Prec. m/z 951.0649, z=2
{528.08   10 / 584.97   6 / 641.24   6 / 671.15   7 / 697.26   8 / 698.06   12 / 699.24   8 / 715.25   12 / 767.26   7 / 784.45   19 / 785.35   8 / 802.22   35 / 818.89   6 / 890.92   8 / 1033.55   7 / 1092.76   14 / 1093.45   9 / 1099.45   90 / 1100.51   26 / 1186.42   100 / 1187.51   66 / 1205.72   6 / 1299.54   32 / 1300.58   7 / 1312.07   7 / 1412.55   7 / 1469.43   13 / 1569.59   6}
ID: GQFVGLLSPLDFILILR
Chance of being right: 0.90
Alternatives: none close
Modified residues: none
Precursor mass error: -1.8 ppm
Matched intensity: 77%
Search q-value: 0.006
Organism: Oryza sativa
Observed mass: 1900.115 Da
Labelled peaks:
1099.45: y9
1186.42: y10
1299.54: y11
1412.55: y12
1469.43: y13
715.25: b7
802.22: b8
641.24: y11-H2O^2
584.97: b6-NH3
697.26: b7-H2O
698.06: b7-NH3
1100.51: y9+i
1187.51: y10+i
1300.58: y11+i

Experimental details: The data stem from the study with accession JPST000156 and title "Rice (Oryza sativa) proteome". Sample source (organism): Oryza sativa. Sample conditions: material: undifferentiated cultured cells; extract: tryptic digest. Cleaved with trypsin. The mass spectrometer used for acquisition was LTQ Orbitrap. The fragment scans are low resolution (about ±0.5 m/z).